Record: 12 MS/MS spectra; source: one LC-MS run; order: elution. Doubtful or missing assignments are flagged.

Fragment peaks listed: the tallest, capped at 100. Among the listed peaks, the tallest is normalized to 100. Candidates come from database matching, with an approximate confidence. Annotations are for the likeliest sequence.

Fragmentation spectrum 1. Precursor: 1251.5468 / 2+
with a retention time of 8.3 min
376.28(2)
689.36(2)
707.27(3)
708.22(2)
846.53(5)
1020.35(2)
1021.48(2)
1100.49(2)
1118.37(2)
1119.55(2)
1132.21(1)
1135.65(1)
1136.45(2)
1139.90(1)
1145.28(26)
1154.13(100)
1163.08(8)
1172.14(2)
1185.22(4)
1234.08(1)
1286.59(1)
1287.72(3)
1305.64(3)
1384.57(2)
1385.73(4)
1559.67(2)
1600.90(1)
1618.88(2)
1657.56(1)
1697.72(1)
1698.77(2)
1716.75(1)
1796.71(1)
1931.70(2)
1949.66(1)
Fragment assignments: y1 376.28, y4 707.27, y4 iso1 708.22, y7-H3PO4 1020.35, y7-H3PO4 iso1 1021.48, y7-H2O 1100.49, y7 1118.37, y7 iso1 1119.55, b8-H3PO4 1286.59, b8 1384.57, y11-H3PO4 1559.67, b11-H3PO4 1697.72
Top hit: [TMT6plex]-SGK[TMT6plex]NS[Phospho]QEDS[Phospho]EDSEDK[TMT6plex], moderate, 65%; [TMT6plex]-SGK[TMT6plex]NS[Phospho]QEDSEDS[Phospho]EDK[TMT6plex], very low, 20%
Same sequence; the site is what is uncertain.
Taxon: Homo sapiens

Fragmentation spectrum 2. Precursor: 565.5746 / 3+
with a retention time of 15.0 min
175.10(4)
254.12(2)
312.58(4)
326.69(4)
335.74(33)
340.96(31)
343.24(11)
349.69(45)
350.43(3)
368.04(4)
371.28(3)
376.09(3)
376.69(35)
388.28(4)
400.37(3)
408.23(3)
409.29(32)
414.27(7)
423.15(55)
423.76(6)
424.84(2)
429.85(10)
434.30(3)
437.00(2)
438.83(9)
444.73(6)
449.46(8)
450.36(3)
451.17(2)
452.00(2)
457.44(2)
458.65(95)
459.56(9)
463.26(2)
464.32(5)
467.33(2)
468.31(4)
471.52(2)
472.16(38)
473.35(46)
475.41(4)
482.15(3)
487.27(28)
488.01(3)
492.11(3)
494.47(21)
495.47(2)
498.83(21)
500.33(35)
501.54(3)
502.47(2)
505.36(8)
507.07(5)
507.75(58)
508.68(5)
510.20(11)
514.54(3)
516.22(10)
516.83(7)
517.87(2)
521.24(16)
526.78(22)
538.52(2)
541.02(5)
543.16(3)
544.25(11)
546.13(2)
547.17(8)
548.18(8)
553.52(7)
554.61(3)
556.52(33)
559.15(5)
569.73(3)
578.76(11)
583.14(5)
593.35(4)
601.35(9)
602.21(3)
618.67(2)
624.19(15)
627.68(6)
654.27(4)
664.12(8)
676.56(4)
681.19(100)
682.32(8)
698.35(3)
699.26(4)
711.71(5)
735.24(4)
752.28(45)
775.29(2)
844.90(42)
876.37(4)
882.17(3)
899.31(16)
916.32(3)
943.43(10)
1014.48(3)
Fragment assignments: y1 175.10, y3 343.24, y7²⁺ 376.69, b2 388.28, b7-H3PO4²⁺ 423.15, b8-H3PO4²⁺ 458.65, b7²⁺ 472.16, b9-H3PO4²⁺ 487.27, y9²⁺ or b8-H2O²⁺ 498.83, b8²⁺ 507.75, y4 510.20, b10-H3PO4²⁺ 544.25, b5-H3PO4 601.35, b5-H3PO4 iso1 602.21, y5 624.19, y6 681.19, y6 iso1 682.32, b6-H3PO4 698.35, b5 699.26, y7 752.28, y8 899.31, b7 943.43, b8 1014.48
Top hit: [TMT6plex]-TGSGS[Phospho]PFAGNS[Phospho]PAR, moderate, 65%; [TMT6plex]-T[Phospho]GSGSPFAGNS[Phospho]PAR, very low, 25%; [TMT6plex]-TGS[Phospho]GSPFAGNS[Phospho]PAR, very low, 10%
Same sequence; the site is what is uncertain.
Taxon: Homo sapiens

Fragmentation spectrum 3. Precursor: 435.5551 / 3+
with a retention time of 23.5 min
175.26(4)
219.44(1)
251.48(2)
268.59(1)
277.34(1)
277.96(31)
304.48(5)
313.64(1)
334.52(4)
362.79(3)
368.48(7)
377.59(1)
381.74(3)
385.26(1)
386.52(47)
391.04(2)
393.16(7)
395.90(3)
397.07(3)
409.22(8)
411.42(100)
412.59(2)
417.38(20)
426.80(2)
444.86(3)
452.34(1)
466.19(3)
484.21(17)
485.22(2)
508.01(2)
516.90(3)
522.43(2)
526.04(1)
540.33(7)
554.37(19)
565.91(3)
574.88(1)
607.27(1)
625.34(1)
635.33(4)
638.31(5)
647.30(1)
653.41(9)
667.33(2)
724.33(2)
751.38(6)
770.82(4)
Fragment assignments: y1 175.26, y4²⁺ 277.96, y6²⁺ 362.79, b6-H3PO4²⁺ 395.90, y7²⁺ 411.42, y3 417.38, b6²⁺ 444.86, b2-H2O 466.19, b2 484.21, b2 iso1 485.22, b8-H3PO4²⁺ 516.90, b4-H3PO4 540.33, y4 554.37, b8²⁺ 565.91, b4 638.31, b5-H3PO4 653.41, y6 724.33, b5 751.38
Top hit: [TMT6plex]-SS[Phospho]PGIHLER, moderate, 70%; [TMT6plex]-S[Phospho]SPGIHLER, very low, 30%
Same sequence; the site is what is uncertain.
Taxon: Homo sapiens

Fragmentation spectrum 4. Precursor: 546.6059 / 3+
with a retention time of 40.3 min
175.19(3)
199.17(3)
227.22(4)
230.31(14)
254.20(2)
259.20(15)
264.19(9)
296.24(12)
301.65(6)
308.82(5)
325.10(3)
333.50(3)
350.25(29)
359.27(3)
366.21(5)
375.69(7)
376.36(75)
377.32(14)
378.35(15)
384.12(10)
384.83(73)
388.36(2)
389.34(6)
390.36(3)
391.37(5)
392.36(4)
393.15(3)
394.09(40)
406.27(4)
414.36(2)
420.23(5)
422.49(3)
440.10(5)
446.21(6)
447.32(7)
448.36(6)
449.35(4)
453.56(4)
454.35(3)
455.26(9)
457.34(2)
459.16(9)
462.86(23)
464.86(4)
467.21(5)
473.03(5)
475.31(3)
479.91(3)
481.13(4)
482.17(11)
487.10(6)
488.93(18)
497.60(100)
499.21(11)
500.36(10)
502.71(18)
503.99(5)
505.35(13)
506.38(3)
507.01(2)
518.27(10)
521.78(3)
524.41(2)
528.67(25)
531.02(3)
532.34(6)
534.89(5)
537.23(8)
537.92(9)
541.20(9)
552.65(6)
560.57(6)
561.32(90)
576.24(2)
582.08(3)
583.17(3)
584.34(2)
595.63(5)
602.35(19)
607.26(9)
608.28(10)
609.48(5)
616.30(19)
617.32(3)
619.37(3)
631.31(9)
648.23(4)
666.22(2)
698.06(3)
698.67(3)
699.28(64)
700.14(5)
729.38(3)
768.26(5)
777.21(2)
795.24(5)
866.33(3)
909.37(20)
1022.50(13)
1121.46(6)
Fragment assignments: y1 175.19, y5²⁺ 259.20, b2-H3PO4 384.12, y4 420.23, b6²⁺ 455.26, b7-H3PO4²⁺ 462.86, b2 482.17, y5-H2O 499.21, b7-H2O²⁺ 502.71, y6 616.30, y6 iso1 617.32, b4 666.22, y7 729.38, b5 795.24, b6 909.37, b7 1022.50, b8 1121.46
Top hit: [TMT6plex]-AT[Phospho]PSENLVPSSAR, very high, 98%
Mods: a TMT 6/10/11-plex tag on the N-terminus and phosphorylation on T2 | Taxon: Homo sapiens | Order not fixed by the main ion series: A1-T2, P3-S4, S10-A12

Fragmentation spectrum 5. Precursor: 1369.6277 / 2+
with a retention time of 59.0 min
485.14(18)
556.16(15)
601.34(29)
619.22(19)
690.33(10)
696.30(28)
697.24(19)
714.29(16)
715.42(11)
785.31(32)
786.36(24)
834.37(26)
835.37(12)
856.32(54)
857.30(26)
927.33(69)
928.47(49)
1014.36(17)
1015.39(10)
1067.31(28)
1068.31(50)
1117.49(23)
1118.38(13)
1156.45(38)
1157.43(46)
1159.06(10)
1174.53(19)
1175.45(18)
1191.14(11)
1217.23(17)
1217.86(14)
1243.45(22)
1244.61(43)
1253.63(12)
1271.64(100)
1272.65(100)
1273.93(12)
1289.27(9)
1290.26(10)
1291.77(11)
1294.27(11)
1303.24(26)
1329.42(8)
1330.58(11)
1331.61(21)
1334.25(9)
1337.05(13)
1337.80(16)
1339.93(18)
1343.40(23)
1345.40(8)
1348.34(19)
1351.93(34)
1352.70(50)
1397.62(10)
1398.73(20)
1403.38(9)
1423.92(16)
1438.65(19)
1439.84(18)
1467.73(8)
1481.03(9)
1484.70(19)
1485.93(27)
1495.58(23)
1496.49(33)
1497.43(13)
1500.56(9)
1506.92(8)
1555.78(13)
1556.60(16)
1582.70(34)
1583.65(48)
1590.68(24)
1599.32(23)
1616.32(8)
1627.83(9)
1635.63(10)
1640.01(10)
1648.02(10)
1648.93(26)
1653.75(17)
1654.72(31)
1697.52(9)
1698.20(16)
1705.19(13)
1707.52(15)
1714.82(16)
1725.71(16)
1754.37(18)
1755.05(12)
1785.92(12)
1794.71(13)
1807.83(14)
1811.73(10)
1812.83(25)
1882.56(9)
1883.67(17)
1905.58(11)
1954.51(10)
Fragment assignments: b6 485.14, b7 556.16, y4 619.22, y5 690.33, b9-H2O 696.30, b9 714.29, b10 785.31, y7 834.37, y7 iso1 835.37, b11 856.32, b11 iso1 857.30, b12 927.33, b12 iso1 928.47, b13 1014.36, b13 iso1 1015.39, y10 1117.49, y10 iso1 1118.38, b15 1156.45, y11 1174.53, b16 1243.45, y12 1271.64, y12 iso1 1272.65, y14-H3PO4 1397.62, y13 1438.65, y13 iso1 1439.84, b18 1467.73, y15-H3PO4 1484.70, y14 1495.58, y16-H3PO4 1555.78, y16-H3PO4 iso1 1556.60, y15 1582.70, y16-H2O 1635.63, y16 1653.75, y18-NH3 1794.71, y18 1811.73
Top hit: [Acetyl]-AASAAAASAAAASAASGS[Phospho]PGPGEGSAGGEK[TMT6plex], very high, 99%
Mods: acetylation on the N-terminus, phosphorylation on S18 and a TMT 6/10/11-plex tag on K30 | Taxon: Homo sapiens | Order not fixed by the main ion series: A1-A6, S8-A9, P21-E23, G24-S25, G27-K30

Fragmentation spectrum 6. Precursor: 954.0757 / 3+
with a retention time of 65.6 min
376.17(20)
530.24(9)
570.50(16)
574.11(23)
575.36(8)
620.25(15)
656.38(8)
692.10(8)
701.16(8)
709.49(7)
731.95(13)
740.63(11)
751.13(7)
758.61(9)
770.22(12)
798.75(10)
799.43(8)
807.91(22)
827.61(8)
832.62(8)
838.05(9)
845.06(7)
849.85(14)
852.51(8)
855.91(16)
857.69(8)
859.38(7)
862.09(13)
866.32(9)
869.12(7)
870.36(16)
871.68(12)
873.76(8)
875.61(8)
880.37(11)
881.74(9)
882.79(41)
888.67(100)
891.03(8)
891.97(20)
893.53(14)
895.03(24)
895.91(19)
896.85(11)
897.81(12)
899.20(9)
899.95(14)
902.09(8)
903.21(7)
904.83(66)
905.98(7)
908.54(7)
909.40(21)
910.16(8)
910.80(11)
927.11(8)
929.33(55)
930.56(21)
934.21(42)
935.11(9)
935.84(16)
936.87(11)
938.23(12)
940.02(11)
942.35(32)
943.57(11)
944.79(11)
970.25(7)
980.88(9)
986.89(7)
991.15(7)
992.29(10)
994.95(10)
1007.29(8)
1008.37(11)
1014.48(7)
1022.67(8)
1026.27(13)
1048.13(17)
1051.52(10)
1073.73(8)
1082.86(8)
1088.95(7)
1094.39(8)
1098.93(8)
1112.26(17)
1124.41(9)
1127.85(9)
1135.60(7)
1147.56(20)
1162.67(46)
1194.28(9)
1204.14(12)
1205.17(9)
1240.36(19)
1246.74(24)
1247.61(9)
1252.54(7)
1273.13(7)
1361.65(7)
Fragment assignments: y1 376.17, y3 620.25, b4 656.38, y10-H3PO4²⁺ 701.16, b11²⁺ 731.95, y11²⁺ 807.91, b14-H3PO4²⁺ 859.38, b14²⁺ 908.54, b6 934.21, b6 iso1 935.11, b16-H3PO4²⁺ 1007.29, b8 1147.56, b9 1246.74, b9 iso1 1247.61, b10 1361.65
Top hit: [TMT6plex]-NVVNYDNVVDTGS[Phospho]ET[Phospho]DEEDK[TMT6plex], low, 60%; [TMT6plex]-NVVNYDNVVDT[Phospho]GSET[Phospho]DEEDK[TMT6plex], very low, 15%; [TMT6plex]-NVVNYDNVVDT[Phospho]GS[Phospho]ETDEEDK[TMT6plex], very low, 15%
Same sequence; the site is what is uncertain.
Taxon: Homo sapiens

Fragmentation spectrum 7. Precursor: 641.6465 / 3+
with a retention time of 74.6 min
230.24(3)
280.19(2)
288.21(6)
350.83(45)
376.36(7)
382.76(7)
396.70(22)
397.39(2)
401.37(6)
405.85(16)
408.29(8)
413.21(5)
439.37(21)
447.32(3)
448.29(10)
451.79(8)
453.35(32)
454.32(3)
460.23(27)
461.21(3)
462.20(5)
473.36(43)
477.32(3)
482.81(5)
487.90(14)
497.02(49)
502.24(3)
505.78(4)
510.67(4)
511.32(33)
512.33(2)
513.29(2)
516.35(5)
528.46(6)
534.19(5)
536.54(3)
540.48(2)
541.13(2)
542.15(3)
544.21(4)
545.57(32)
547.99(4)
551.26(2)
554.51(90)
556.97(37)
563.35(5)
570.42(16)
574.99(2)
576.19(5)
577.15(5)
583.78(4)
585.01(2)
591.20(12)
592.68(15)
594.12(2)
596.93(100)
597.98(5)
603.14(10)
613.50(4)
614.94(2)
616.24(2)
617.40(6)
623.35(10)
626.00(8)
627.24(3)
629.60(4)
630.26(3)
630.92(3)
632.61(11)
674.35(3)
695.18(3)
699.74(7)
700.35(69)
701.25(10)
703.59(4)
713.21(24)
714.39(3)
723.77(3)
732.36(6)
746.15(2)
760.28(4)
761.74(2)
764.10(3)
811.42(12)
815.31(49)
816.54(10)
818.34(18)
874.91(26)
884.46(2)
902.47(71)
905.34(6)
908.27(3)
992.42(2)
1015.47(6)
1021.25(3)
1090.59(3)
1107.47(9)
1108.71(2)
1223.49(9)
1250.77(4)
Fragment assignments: y2 288.21, y6²⁺ 350.83, y3 401.37, y7²⁺ 408.29, y8²⁺ 451.79, b2 460.23, b2 iso1 461.21, b8-H3PO4²⁺ 505.78, b7²⁺ 511.32, y4 516.35, b8²⁺ 554.51, y10²⁺ 556.97, b9-H3PO4²⁺ 563.35, y11-H3PO4²⁺ 591.20, y5 or b9-H2O²⁺ 603.14, y6 700.35, y6 iso1 701.25, b5-H3PO4 or b12-H3PO4²⁺ 713.21, y13²⁺ 732.36, b5 811.42, y7 815.31, b13²⁺ 818.34, b14²⁺ 874.91, y8 902.47, b6 908.27, y9 1015.47, b9 1223.49
Top hit: [TMT6plex]-TEPSS[Phospho]PLSDPSDIIR, high, 85%; [TMT6plex]-TEPS[Phospho]SPLSDPSDIIR, very low, 15%
Same sequence; the site is what is uncertain.
Mods: a TMT 6/10/11-plex tag on the N-terminus and phosphorylation on S5 | Taxon: Homo sapiens | Order not fixed by the main ion series: T1-E2, P3-S5, P10-S11

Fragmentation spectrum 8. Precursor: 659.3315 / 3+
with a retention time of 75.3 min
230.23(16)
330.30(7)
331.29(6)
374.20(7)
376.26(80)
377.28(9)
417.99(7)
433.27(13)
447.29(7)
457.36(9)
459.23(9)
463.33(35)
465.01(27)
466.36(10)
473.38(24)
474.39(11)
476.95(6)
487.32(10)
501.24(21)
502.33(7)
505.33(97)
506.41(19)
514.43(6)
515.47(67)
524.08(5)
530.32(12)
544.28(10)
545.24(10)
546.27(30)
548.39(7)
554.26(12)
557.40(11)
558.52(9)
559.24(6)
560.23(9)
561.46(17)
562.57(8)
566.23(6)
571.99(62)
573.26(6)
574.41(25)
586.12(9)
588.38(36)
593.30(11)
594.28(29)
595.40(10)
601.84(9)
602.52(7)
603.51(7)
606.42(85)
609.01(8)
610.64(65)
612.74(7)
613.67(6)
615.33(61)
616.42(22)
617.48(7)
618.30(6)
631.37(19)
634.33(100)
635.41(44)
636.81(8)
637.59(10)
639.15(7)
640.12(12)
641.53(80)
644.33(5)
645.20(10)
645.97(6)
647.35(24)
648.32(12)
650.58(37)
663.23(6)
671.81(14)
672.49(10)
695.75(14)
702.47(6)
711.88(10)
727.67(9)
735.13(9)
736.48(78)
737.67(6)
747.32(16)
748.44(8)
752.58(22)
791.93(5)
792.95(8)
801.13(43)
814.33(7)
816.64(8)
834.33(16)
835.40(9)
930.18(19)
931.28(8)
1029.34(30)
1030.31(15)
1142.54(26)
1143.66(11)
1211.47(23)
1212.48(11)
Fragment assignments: y4²⁺ 374.20, y1 376.26, y1 iso1 377.28, y2-H2O or b3-H3PO4 487.32, y2 505.33, y2 iso1 506.41, b7²⁺ 515.47, y7²⁺ 524.08, b9-H3PO4²⁺ 566.23, b8²⁺ 571.99, y8²⁺ 588.38, b9-H2O²⁺ 606.42, b9²⁺ 615.33, y3 634.33, y3 iso1 635.41, y9-H2O²⁺ 636.81, b10²⁺ 671.81, b11²⁺ 736.48, y4 747.32, y4 iso1 748.44, b12-H2O²⁺ 791.93, b12²⁺ 801.13, y12-H2O²⁺ 814.33, y5 834.33, y5 iso1 835.40, b7 1029.34, b7 iso1 1030.31, b8 1142.54, b8 iso1 1143.66
Top hit: [TMT6plex]-TS[Phospho]STDEVLSLEEK[TMT6plex], low, 50%; [TMT6plex]-TSS[Phospho]TDEVLSLEEK[TMT6plex], low, 45%
Same sequence; the site is what is uncertain.
Taxon: Homo sapiens

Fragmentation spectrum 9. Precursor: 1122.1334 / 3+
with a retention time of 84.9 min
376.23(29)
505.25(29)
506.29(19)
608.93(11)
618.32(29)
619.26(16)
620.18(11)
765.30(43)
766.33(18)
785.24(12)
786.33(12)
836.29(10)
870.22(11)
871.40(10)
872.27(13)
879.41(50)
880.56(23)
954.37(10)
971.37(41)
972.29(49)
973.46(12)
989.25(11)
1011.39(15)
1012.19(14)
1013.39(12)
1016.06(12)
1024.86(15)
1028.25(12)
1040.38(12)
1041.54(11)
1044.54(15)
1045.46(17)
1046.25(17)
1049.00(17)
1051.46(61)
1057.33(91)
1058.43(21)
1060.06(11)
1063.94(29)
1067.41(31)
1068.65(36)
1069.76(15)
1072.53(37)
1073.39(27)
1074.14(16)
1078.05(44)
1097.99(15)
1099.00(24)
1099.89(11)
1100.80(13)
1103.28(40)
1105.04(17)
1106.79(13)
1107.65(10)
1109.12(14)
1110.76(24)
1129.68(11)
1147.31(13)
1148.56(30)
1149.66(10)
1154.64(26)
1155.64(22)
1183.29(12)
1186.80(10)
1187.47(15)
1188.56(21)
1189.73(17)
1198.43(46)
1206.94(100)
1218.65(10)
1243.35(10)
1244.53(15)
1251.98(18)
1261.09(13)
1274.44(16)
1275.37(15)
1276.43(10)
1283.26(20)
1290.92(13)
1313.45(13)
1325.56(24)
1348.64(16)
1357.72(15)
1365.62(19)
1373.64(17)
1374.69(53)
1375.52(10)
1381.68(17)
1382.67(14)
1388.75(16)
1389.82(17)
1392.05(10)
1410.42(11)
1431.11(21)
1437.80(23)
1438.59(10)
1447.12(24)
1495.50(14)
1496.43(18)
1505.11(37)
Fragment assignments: y1 376.23, y2 505.25, y3 618.32, y3 iso1 619.26, y4 765.30, y4 iso1 766.33, b5 785.24, b6 872.27, y5 879.41, y5 iso1 880.56, b7-NH3 954.37, b7 971.37, b17-H3PO4²⁺ 1057.33, y7 1067.41, b8 1072.53, b8 iso1 1073.39, y18-H3PO4²⁺ 1148.56, y8 1154.64, y8 iso1 1155.64, b9 1187.47, b20²⁺ 1243.35, b10 1274.44, b10 iso1 1275.37, b23-H3PO4²⁺ or y10-NH3 1381.68
Top hit: [TMT6plex]-QPSENSVTDSNS[Phospho]DS[Phospho]EDESGMNFLEK[TMT6plex], moderate, 65%; [TMT6plex]-QPSENSVTDS[Phospho]NSDS[Phospho]EDESGMNFLEK[TMT6plex], very low, 15%; [TMT6plex]-QPSENSVTDS[Phospho]NS[Phospho]DSEDESGMNFLEK[TMT6plex], very low, 10%
Same sequence; the site is what is uncertain.
Taxon: Homo sapiens

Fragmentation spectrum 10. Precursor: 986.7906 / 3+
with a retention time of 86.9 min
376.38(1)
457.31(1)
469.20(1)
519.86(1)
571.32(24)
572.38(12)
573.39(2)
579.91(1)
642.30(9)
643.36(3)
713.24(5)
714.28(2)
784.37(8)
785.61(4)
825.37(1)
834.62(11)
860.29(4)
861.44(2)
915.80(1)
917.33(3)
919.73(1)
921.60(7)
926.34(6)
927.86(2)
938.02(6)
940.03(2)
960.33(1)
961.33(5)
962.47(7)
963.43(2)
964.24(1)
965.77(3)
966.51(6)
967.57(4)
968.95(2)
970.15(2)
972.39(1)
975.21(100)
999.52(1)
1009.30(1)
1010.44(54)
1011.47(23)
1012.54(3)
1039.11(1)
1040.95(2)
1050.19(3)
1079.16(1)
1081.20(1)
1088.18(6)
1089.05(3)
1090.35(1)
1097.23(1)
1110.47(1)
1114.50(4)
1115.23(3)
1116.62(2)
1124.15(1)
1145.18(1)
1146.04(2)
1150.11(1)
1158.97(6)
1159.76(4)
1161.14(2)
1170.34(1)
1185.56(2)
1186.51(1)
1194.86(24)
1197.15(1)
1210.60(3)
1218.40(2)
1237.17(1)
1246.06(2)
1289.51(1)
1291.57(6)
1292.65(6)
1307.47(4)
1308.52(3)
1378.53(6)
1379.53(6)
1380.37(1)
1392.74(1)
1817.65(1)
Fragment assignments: y5 571.32, y6 642.30, y6 iso1 643.36, y7 713.24, y7 iso1 714.28, b5 784.37, y15²⁺ 834.62, y8 860.29, y8 iso1 861.44, y17-H2O²⁺ 917.33, y9 961.33, y18²⁺ 975.21, b7 1010.44, b7 iso1 1011.47, b17²⁺ 1050.19, y20²⁺ 1088.18, b18-H2O²⁺ 1114.50, b19²⁺ 1158.97, b20²⁺ 1194.86, b10 1291.57, b10 iso1 1292.65
Top hit: [TMT6plex]-NLDPDPEPPSPDS[Phospho]PTETFAAPAEVR, high, 90%
Mods: a TMT 6/10/11-plex tag on the N-terminus and phosphorylation on S13 | Taxon: Homo sapiens | Order not fixed by the main ion series: N1-D5, P6-E7, P8-S10, P11-E16, P21-R25

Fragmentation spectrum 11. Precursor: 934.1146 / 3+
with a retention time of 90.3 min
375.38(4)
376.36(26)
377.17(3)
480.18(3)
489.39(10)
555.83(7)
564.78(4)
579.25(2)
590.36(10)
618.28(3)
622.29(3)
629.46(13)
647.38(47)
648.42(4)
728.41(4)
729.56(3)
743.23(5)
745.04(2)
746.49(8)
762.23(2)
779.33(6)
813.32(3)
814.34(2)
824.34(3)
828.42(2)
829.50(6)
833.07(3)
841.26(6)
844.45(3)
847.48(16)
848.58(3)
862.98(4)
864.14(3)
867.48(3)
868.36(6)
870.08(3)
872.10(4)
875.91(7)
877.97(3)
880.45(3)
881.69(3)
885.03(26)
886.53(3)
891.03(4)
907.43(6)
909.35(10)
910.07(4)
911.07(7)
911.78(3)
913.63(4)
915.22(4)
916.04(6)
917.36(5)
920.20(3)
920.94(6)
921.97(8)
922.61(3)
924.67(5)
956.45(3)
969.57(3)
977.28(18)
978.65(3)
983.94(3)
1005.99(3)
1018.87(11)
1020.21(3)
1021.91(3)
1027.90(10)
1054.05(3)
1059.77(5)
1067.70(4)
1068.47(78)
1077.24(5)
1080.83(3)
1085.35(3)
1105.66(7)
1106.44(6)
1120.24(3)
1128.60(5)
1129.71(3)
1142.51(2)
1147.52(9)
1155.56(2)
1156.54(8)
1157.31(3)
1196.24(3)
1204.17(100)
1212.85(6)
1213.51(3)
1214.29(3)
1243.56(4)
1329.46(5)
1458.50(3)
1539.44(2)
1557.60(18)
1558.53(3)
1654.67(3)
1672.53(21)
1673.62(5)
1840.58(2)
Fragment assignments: y1 376.36, y1 iso1 377.17, y2 489.39, y3 590.36, y4-H2O 629.46, y4 647.38, y4 iso1 648.42, y5 746.49, b11²⁺ 779.33, y6-H2O 829.50, b5 841.26, y6 847.48, y6 iso1 848.58, b13²⁺ 885.03, b14²⁺ 920.94, b6 956.45, b15²⁺ 977.28, b16-H2O²⁺ 1018.87, b16²⁺ 1027.90, b17-H2O²⁺ 1068.47, b7 1085.35, y9 1128.60, y9 iso1 1129.71, b19-H2O²⁺ 1147.52, b19²⁺ 1156.54, b20-H2O²⁺ 1204.17, b9 1329.46, b10 1458.50, b11 1557.60, b11 iso1 1558.53, b12 1672.53, b12 iso1 1673.62
Top hit: [TMT6plex]-DS[Phospho]ETVDEDEEVDPALTVGTIK[TMT6plex], moderate, 65%; [TMT6plex]-DSET[Phospho]VDEDEEVDPALTVGTIK[TMT6plex], very low, 30%
Same sequence; the site is what is uncertain.
Taxon: Homo sapiens

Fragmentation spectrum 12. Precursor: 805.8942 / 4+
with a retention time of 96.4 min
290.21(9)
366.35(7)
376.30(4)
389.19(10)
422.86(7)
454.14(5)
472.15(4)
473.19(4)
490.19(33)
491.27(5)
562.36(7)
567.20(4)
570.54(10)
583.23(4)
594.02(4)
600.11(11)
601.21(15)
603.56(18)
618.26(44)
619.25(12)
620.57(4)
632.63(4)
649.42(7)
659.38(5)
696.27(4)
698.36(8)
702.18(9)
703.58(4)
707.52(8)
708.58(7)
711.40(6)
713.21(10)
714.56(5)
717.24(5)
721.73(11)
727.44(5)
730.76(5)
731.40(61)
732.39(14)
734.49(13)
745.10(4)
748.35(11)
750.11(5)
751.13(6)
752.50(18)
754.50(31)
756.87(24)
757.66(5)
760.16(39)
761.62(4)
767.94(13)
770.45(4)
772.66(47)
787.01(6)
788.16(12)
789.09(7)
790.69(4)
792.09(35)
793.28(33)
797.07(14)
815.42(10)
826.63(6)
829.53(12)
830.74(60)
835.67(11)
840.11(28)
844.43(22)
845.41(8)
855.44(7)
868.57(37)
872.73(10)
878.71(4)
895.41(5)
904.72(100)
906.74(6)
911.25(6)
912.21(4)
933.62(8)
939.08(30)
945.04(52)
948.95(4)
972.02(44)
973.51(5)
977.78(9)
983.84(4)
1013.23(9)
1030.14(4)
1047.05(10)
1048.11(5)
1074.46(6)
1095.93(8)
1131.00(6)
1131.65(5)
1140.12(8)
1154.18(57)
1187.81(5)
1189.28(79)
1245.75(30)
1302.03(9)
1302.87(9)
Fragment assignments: y2 290.21, y3 389.19, y4 490.19, y4 iso1 491.27, y5-NH3 601.21, y5 618.26, y5 iso1 619.25, b4 702.18, y6 731.40, y6 iso1 732.39, b9-H3PO4²⁺ 734.49, b5 815.42, b10²⁺ 840.11, y7 844.43, y7 iso1 845.41, b11-H3PO4²⁺ 855.44, b11²⁺ 904.72, b12-H3PO4²⁺ 939.08, y8 973.51, b14-H3PO4²⁺ or y16-NH3²⁺ 1047.05, b14²⁺ 1095.93, b16-H3PO4²⁺ 1140.12, b16²⁺ 1189.28, b17²⁺ 1245.75, b18²⁺ 1302.03
Top hit: [TMT6plex]-TEELIES[Phospho]PK[TMT6plex]LES[Phospho]SEGEIIQTVDR, moderate, 70%; [TMT6plex]-TEELIES[Phospho]PK[TMT6plex]LESS[Phospho]EGEIIQTVDR, very low, 25%
Same sequence; the site is what is uncertain.
Taxon: Homo sapiens

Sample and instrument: The sample is from Homo sapiens. Recorded for this sample: strain: HEK293T; material: cells; extract: phosphopeptide enrichment (Fe-NTA); fraction: 3. The peptides come from proteins digested with trypsin. Instrument used: Orbitrap Fusion Lumos. Fragmentation used: CID. Fragment m/z values are accurate only to about 0.5.